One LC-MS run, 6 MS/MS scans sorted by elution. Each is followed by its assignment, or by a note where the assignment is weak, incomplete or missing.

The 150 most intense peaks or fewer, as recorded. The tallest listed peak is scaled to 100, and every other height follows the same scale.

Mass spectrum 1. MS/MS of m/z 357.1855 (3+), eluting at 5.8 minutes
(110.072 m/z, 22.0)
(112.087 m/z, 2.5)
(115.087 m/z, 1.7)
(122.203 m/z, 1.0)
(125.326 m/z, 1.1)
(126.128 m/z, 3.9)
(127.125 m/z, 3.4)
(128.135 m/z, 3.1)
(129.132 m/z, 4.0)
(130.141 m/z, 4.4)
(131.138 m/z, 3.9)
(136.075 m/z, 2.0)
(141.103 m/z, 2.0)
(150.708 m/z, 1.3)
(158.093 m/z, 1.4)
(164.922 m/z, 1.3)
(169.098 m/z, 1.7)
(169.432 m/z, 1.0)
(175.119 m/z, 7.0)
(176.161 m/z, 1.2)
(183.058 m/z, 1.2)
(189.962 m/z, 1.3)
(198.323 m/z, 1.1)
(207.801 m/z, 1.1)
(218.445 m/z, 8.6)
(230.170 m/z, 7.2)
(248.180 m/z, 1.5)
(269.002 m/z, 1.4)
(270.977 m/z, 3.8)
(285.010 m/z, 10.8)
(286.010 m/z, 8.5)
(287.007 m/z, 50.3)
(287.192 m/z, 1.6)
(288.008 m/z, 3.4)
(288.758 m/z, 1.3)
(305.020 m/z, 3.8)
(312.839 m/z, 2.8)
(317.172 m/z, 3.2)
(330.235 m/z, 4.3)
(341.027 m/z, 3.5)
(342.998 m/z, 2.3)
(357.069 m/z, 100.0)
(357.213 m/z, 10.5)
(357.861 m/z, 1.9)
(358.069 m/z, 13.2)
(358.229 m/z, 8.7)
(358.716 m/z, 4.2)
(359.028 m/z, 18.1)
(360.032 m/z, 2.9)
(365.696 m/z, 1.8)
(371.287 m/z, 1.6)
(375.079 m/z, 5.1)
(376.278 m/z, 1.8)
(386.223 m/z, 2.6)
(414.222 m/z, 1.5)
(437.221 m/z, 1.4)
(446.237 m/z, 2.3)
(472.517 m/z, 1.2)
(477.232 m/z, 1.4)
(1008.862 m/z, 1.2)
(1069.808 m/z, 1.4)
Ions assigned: 110.072 is imm(H), 112.087 is imm(R-NH3), 126.128 is tag reporter, 127.125 is tag reporter, 128.135 is tag reporter, 129.132 is tag reporter, 130.141 is tag reporter, 131.138 is tag reporter, 230.170 is intact tag, 317.172 is b3++, 365.696 is b4++, 414.222 is b5++, 477.232 is b2
Peptide: (+229.16)-SC(+57.02)RPPHS
Posterior probability: 0.50

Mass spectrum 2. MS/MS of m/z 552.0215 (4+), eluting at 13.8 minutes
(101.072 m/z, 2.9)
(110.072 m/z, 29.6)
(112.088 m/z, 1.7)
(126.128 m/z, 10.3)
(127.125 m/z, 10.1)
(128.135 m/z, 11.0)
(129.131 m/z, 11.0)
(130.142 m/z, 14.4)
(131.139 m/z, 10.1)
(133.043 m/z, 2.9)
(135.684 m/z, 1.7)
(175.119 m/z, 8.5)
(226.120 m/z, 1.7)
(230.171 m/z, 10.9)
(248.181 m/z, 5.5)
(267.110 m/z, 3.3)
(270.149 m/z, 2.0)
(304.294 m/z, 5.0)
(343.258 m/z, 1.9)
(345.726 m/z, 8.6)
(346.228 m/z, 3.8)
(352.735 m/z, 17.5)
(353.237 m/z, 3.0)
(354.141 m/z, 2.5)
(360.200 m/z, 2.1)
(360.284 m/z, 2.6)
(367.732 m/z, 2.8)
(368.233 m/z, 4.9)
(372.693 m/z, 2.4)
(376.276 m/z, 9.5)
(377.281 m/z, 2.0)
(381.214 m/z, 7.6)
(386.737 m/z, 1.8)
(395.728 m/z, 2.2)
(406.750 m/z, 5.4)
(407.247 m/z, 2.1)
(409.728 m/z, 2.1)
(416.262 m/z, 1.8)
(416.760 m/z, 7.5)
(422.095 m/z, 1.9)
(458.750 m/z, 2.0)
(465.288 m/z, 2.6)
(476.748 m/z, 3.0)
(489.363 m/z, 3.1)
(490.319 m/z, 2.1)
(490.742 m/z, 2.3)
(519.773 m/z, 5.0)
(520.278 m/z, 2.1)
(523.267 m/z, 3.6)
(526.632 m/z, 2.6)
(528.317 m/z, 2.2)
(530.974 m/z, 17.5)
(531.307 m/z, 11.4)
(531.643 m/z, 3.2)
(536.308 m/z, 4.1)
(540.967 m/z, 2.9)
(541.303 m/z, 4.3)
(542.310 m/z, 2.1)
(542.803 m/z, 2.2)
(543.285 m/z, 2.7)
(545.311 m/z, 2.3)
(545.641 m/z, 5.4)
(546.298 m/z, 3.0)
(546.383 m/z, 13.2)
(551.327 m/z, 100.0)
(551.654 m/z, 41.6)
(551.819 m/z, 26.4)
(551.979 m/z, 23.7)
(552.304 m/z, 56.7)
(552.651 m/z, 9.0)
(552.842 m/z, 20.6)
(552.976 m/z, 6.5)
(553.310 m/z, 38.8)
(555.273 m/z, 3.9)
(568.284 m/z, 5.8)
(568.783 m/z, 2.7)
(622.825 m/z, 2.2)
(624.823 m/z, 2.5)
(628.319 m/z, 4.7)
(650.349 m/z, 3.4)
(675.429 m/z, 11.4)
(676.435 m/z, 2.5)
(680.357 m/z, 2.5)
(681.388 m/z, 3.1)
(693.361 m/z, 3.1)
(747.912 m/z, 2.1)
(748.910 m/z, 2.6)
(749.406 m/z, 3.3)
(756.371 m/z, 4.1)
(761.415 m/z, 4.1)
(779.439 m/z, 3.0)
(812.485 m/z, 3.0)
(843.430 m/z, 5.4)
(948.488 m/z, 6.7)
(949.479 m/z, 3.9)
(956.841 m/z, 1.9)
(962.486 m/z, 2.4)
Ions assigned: no ion series assigned
Peptide: none found

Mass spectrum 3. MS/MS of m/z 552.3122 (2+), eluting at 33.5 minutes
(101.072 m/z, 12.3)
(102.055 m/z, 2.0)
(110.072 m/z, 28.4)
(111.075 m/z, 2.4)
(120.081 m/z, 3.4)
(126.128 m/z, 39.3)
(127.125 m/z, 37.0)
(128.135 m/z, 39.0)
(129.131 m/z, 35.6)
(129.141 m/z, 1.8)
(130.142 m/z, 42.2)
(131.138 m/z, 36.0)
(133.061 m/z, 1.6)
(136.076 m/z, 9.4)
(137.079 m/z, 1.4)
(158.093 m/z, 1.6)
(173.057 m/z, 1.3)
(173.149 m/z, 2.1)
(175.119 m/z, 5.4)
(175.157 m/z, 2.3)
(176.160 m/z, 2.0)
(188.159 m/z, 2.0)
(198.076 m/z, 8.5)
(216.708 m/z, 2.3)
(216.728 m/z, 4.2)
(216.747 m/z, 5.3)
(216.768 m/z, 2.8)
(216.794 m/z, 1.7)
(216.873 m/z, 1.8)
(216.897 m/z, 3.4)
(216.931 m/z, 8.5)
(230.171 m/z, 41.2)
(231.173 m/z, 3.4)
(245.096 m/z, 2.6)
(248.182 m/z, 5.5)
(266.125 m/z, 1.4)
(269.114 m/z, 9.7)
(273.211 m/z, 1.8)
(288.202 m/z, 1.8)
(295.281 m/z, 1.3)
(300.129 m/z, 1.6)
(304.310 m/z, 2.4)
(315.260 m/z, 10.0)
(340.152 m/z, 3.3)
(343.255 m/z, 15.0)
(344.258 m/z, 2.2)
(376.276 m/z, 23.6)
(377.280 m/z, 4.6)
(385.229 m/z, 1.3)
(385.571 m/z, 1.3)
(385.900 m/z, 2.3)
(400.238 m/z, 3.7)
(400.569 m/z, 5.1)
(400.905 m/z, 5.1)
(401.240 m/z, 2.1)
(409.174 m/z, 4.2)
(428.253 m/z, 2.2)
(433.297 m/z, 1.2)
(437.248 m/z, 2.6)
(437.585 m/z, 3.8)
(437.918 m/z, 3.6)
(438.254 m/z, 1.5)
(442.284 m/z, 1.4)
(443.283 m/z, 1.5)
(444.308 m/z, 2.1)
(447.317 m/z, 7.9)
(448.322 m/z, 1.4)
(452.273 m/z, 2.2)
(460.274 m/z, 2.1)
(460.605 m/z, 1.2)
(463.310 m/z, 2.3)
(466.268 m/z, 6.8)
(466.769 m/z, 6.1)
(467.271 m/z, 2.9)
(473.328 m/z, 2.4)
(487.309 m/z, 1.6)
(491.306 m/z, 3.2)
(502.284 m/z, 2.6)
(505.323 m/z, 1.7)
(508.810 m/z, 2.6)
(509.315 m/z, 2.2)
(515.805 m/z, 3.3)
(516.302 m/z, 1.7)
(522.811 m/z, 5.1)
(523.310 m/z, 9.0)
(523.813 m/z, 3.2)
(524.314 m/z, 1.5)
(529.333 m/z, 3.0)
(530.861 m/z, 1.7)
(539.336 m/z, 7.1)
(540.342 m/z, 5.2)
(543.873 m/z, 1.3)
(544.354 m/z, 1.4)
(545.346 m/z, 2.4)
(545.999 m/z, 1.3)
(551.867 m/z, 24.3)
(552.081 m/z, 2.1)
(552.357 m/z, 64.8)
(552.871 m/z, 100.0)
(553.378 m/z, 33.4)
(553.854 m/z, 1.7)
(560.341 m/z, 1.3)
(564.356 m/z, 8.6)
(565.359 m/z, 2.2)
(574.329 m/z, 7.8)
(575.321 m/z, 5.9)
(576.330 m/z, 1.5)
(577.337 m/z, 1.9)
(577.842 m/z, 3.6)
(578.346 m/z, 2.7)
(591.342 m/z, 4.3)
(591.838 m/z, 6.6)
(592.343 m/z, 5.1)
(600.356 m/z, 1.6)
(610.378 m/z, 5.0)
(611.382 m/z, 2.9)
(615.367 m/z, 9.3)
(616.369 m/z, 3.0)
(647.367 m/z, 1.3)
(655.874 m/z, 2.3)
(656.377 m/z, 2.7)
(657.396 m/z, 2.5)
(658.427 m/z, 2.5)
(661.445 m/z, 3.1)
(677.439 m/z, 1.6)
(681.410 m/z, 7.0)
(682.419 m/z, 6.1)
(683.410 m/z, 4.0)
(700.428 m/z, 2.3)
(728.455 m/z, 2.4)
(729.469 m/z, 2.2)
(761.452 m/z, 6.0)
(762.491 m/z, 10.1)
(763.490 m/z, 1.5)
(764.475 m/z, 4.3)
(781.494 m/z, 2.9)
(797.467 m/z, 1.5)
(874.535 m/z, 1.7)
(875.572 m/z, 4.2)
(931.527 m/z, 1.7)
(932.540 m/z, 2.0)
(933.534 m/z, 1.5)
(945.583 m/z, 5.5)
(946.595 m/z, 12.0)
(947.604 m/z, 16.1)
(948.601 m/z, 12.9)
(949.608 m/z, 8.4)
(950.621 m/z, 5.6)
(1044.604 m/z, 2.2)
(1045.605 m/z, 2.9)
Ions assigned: no ion series assigned
Peptide: not identified

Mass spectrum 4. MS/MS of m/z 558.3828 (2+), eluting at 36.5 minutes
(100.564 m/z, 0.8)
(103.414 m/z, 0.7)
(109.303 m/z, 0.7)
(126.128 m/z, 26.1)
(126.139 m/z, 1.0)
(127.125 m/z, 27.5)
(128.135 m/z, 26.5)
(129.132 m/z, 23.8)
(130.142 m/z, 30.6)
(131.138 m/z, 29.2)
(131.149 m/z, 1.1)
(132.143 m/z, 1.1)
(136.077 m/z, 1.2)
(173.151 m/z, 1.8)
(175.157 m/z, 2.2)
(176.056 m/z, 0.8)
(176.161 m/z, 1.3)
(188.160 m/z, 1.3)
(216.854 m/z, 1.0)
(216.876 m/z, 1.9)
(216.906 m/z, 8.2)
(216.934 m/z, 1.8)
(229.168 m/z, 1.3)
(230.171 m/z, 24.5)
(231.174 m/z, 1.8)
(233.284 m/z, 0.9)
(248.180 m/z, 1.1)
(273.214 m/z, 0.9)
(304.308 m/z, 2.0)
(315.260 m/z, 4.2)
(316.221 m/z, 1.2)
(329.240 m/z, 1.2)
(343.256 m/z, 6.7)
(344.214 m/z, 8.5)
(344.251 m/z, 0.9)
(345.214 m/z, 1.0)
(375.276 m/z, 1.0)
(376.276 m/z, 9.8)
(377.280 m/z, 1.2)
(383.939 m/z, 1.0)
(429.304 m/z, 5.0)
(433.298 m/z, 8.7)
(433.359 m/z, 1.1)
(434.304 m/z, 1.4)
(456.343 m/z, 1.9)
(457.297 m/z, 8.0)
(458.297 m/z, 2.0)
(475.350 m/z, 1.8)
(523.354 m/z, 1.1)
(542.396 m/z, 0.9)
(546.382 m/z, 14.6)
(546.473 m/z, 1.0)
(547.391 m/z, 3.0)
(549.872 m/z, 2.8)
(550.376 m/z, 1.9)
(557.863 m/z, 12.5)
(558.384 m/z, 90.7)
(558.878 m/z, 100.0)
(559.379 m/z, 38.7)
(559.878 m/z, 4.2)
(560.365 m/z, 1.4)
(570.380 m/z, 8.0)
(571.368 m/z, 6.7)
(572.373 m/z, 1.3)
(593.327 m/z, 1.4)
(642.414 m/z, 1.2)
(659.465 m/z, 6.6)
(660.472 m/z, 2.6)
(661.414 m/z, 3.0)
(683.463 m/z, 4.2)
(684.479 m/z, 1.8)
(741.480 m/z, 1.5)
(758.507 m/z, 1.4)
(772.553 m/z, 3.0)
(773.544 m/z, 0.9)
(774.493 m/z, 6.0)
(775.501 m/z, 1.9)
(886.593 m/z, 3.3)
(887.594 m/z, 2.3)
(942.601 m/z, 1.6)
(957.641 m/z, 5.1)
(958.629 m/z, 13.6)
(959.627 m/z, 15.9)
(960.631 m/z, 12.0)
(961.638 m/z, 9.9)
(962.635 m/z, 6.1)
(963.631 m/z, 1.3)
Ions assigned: no ion series assigned
Peptide: no reliable match

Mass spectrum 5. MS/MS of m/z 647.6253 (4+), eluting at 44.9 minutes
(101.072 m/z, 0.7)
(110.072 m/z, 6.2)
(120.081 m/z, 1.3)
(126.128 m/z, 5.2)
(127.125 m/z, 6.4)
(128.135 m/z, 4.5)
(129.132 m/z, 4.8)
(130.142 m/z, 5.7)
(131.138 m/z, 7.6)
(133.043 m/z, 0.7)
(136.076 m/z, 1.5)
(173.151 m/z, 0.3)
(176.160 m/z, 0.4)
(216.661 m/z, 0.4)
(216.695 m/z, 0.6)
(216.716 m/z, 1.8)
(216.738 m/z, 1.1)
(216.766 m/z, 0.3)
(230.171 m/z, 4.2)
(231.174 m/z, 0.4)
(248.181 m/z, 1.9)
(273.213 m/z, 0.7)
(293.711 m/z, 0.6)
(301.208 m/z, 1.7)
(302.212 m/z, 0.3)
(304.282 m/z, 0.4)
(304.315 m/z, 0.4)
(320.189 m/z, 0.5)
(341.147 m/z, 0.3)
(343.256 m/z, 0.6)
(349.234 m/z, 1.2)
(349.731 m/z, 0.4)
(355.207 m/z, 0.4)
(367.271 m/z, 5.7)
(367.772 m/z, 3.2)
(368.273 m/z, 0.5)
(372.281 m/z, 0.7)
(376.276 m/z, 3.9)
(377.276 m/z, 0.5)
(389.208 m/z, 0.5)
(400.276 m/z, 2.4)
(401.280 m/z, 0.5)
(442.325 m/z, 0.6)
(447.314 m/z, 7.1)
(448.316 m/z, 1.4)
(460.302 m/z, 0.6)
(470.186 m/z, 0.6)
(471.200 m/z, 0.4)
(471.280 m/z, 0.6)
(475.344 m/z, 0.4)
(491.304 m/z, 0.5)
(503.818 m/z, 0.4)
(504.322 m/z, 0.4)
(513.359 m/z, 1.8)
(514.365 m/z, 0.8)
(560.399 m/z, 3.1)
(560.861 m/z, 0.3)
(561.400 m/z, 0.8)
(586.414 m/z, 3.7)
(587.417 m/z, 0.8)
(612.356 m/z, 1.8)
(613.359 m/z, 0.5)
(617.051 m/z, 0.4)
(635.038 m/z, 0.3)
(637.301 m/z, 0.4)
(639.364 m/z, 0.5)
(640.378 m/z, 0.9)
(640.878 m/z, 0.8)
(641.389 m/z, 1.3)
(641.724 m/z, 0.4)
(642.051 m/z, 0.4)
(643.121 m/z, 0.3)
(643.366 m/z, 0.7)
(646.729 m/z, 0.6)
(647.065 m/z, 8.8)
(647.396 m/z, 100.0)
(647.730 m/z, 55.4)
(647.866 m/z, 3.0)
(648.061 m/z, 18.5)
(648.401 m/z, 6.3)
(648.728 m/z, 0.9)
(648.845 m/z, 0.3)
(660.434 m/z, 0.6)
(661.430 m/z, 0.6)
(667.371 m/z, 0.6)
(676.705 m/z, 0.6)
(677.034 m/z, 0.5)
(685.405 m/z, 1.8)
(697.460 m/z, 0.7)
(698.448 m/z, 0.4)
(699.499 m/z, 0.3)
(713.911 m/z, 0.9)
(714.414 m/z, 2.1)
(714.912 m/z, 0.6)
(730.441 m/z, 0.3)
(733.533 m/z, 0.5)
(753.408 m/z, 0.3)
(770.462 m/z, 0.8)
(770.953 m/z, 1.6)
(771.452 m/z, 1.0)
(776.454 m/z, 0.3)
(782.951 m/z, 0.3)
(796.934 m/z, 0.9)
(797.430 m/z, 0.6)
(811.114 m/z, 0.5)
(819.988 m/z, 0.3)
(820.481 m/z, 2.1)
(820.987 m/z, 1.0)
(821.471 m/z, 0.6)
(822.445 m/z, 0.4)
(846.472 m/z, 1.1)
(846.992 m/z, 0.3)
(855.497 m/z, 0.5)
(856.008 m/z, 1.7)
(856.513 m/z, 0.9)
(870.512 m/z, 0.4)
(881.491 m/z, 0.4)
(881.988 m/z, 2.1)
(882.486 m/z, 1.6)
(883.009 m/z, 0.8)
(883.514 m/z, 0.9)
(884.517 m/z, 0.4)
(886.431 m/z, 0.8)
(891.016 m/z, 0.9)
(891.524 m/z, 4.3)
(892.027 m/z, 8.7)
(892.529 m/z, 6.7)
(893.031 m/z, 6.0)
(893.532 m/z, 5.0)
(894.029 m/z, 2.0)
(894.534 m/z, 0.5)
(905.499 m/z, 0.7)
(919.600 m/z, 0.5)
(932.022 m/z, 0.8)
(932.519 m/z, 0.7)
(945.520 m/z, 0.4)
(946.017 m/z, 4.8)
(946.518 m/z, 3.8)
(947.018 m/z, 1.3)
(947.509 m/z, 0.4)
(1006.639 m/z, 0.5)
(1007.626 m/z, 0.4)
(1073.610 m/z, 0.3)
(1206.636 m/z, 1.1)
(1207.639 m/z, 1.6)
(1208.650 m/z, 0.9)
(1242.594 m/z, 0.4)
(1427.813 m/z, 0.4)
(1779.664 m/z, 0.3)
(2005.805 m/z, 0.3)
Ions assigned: no ion series assigned
Peptide: no confident match

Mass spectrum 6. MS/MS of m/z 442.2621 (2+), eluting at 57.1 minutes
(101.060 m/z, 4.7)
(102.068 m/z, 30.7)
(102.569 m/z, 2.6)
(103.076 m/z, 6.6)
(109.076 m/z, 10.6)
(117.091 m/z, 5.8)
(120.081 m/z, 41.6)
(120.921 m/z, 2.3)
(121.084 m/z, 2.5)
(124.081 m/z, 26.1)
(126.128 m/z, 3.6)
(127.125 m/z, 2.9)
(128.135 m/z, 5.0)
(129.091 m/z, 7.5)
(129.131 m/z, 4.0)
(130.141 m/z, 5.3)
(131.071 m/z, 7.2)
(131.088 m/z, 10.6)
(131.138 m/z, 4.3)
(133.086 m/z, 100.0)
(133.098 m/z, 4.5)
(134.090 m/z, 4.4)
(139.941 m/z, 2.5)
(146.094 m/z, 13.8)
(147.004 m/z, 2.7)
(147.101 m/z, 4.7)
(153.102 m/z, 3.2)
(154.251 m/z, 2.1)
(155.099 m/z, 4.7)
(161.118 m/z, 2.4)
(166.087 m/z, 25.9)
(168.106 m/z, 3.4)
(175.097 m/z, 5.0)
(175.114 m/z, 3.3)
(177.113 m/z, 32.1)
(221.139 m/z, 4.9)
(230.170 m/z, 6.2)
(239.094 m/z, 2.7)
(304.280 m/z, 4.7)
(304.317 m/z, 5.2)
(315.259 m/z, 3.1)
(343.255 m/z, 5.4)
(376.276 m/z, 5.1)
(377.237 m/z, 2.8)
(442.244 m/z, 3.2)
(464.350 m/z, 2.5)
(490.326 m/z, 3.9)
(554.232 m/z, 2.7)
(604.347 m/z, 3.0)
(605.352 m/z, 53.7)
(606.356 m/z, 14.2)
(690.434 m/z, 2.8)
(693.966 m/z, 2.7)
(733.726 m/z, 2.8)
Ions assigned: no ion series assigned
Peptide: no reliable match

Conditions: The sample was taken from Rattus norvegicus. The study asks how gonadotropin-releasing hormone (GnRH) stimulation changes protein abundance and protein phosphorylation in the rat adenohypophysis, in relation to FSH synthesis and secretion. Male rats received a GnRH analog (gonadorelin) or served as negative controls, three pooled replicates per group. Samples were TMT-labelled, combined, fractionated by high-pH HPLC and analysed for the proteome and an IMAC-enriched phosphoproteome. Experimental condition: material: adenohypophysis; multiplexed conditions: negative control and GnRH (gonadorelin) treated. Proteolytic enzyme: trypsin. How were the spectra acquired? On Q Exactive HF, using HCD.